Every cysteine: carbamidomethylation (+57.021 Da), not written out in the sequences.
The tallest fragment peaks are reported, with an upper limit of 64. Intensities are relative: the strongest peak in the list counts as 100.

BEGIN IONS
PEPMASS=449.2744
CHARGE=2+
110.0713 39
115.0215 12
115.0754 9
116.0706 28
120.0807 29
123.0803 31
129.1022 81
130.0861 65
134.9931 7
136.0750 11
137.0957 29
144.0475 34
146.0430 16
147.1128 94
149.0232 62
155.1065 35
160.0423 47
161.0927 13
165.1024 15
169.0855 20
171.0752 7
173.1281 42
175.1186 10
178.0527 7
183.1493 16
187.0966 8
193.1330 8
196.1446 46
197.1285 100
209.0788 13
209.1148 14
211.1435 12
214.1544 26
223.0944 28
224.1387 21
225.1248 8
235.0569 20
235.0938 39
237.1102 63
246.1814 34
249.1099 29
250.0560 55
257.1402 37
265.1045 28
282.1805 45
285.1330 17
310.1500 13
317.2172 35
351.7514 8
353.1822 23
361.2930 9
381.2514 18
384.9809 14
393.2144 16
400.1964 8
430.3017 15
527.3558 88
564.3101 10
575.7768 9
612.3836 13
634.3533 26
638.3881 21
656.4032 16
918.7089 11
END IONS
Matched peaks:
y1 +K	147.1128
y2 +V	246.1814
y3 +A	317.2172
y4 +L	430.3017
y5 +P	527.3558
y6 +E	656.4032
y1-H2O	129.1022
y1-NH3	130.0861
y6-H2O	638.3881
b2-H2O	224.1387
b2-NH3	225.1248
b3-H2O	353.1822
b6-H2O	634.3533
a2	214.1544
internal-PLA	282.1805
internal-PLAV	381.2514
Match: QLEPLAVK
Match confidence: confident
Modifications: none
Calculated monoisotopic mass: 896.5331 Da
Intensity explained: 35%
Cleavages seen: 6 of 7
Stretches of unproven order: Q1-L2

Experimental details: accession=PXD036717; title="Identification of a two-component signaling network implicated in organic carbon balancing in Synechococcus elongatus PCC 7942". Sample species: Synechococcus elongatus PCC 7942 = FACHB-805. Experimental condition: strain: PCC 7942; material: cells; genotype: sucrose export strain (CscB-SPS); extract: streptavidin-enriched biotinylated proteins; comparison: ManS-APEX2 bait versus parent strain without fusion. Proteolysis: trypsin. Recorded on Q Exactive. Multiply charged fragments may be listed at their singly charged m/z, since the data were charge-deconvoluted.